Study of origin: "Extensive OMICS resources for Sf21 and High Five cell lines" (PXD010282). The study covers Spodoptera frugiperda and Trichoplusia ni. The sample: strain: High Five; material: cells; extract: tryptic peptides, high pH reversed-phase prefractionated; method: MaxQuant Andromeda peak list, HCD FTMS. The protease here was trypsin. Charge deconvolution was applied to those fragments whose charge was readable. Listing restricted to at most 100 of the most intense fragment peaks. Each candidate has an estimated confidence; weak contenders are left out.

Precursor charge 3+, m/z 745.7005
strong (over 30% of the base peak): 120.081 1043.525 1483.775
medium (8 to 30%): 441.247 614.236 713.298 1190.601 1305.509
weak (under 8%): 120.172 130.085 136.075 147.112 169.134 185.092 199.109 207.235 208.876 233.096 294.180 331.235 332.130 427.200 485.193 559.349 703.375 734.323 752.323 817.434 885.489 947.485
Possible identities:
1) EMALYGSPPVFPEEEEVIAK | 0.90
Modified residues: none; Molecular formula: C102H155N21O33S; Calculated mass: 2234.0817 Da; Precursor mass error: -0.9 ppm; Explained intensity: 79%; Bonds covered: 8 of 19; Protein's organism: Trichoplusia ni; Order taken from the database: E1-A3, L4-S7, P8-V10, P12-E13, E16-V17, I18-A19
Annotated peaks: 120.081 is imm(F), 130.085 is y1-NH3, 136.075 is imm(Y), 147.112 is y1, 185.092 is internal-SP, 233.096 is a2, 294.180 is internal-PPV, 331.235 is y3, 332.130 is b3, 427.200 is b4-H2O, 485.193 is internal-PEEE, 559.349 is y5, 614.236 is internal-PEEEE, 713.298 is internal-PEEEEV, 734.323 is b7-H2O, 752.323 is b7, 817.434 is y7, 1043.525 is y9, 1190.601 is y10, 1483.775 is y13